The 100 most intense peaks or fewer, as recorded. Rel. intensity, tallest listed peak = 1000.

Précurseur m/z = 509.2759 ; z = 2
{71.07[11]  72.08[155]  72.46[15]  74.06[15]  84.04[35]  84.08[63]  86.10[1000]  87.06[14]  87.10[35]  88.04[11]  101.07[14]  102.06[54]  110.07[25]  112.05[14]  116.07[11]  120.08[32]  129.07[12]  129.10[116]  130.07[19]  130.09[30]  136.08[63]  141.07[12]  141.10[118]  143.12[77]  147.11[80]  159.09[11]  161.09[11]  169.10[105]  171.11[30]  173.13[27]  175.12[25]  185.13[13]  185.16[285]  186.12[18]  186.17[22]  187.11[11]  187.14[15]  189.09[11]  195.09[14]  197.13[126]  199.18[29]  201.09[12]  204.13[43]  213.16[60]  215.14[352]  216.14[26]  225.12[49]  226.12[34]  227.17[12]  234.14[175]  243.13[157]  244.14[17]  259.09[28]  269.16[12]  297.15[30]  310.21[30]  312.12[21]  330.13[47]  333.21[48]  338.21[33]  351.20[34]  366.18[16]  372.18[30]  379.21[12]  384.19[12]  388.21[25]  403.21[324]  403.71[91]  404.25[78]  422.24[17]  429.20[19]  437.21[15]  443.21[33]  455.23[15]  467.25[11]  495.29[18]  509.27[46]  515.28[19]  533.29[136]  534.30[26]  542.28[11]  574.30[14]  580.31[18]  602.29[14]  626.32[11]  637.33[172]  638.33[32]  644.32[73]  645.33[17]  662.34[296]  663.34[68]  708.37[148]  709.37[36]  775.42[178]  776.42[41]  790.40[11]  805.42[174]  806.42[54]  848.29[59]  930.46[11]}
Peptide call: ELIEEAVSK
Certainty: confident
Modifications: none
Elemental formula: C44H76N10O17
Mass error: -1.7 ppm
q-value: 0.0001
Stretches of unproven order: E1-L2
Identified fragments: Imm-V (72.08), Imm-E-H2O (84.04), Imm-K-NH3 (84.08), Imm-L/I (86.10), Imm-L/I M+1 (87.10), a1 (102.06), y1-H2O (129.10), y1-NH3 (130.09), internal AV-CO (143.12), y1 (147.11), internal VS-H2O (169.10), internal AV (171.11), internal VS (187.11), internal LI-CO (199.18), internal EA (201.09), a2 (215.14), a2 M+1 (216.14), b2-H2O (225.12), internal LI (227.17), y2 (234.14), b2 (243.13), b2 M+1 (244.14), internal EE (259.09), internal EEA-H2O (312.12), internal EEA (330.13), y3 (333.21), b3-H2O (338.21), internal IEE (372.18), y7-H2O^2 (379.21), y7^2 (388.21), y4 (404.25), internal EEAV (429.20), internal IEEA (443.21), b4-H2O (467.25), y5-H2O (515.28), y5 (533.29), y5 M+1 (534.30), y6-H2O (644.32), y6-H2O M+1 (645.33), y6 (662.34), y6 M+1 (663.34), y7 (775.42), y7 M+1 (776.42)
Apparently also in the isolation window: VIPAGASAFGK, charge 2, m/z 509.29; its peaks: y2 (204.13), b2 (213.16), b3 (310.21), y3 (351.20), y4 (422.24), y5 (509.27), y6 (580.31), y7 (637.33), y8 (708.37), y9 (805.42)

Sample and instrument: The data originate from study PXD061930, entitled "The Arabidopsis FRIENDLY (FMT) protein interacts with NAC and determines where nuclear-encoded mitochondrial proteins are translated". The sample derives from Arabidopsis thaliana. Enzyme used for proteolysis: trypsin. Data acquired on Q Exactive Plus.